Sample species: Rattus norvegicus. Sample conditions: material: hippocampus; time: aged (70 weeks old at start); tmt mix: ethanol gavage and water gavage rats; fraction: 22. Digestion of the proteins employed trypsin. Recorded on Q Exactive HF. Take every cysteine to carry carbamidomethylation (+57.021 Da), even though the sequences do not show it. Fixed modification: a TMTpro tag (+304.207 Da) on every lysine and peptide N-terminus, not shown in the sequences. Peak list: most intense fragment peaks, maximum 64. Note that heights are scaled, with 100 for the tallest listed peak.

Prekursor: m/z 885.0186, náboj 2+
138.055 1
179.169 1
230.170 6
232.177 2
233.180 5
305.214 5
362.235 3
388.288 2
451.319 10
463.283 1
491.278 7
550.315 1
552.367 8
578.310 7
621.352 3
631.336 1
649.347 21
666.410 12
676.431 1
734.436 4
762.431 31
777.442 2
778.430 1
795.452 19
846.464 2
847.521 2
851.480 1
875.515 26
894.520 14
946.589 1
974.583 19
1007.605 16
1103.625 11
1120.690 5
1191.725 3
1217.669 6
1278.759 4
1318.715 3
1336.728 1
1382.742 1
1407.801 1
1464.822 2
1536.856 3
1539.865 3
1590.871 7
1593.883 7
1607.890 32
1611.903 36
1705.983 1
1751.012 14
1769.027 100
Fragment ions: 451.319 -> y1, 552.367 -> y2, 666.410 -> y3, 795.452 -> y4, 894.520 -> y5, 1007.605 -> y6, 1120.690 -> y7, 1191.725 -> y8, 1278.759 -> y9, 1407.801 -> y10, 362.235 -> b1, 491.278 -> b2, 578.310 -> b3, 649.347 -> b4, 762.431 -> b5, 875.515 -> b6, 974.583 -> b7, 1103.625 -> b8, 1217.669 -> b9, 1318.715 -> b10, 777.442 -> y4-H2O, 778.430 -> y4-NH3, 631.336 -> b4-H2O, 463.283 -> a2, 550.315 -> a3, 621.352 -> a4, 734.436 -> a5, 847.521 -> a6, 946.589 -> a7, 1769.027 -> p, 305.214 -> intact tag
Proposed peptide: GESAILVENTK
Match probability: 99%
PTMs: only the fixed ones; Calculated mass: 1768.0228 Da; Precursor error: -0.1 ppm; Share of listed intensity explained: 73%; From protein: Reticulon-4 (Rtn4, Q9JK11); Residues: 298-308; Taxon: Rattus norvegicus; Residues whose order the peaks leave open: none